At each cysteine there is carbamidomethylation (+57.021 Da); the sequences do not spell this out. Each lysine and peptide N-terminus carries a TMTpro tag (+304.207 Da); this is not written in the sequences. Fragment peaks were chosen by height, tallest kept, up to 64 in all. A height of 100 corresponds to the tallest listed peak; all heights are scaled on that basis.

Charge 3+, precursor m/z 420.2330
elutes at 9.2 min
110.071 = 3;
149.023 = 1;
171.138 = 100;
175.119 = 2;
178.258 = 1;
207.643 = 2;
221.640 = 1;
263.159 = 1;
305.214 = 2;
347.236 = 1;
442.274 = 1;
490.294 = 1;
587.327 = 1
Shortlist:
1. HTEAAAAQR (90%)
Modified residues: only the fixed ones; Monoisotopic mass: 1257.6750 Da; Precursor error: +1.7 ppm; Source protein: Heterogeneous nuclear ribonucleoprotein D0 (Hnrnpd, Q60668); Position in protein: 86-94; Taxon: Mus musculus; Measured neutral mass: 1257.677 Da
Peaks accounted for:
110.071 immonium H
175.119 y1
305.214 intact tag
221.640 b1++
587.327 y6
442.274 b1
263.159 b2-H2O++

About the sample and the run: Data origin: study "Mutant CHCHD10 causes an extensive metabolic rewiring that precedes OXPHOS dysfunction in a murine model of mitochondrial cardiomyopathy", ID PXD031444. The origin of the sample is Mus musculus. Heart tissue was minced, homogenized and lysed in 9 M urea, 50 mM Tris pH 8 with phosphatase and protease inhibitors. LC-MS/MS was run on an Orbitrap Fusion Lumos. Conditions of this sample: material: heart. Protease: trypsin. Instrument used: Orbitrap Fusion Lumos. Fragmentation used: HCD.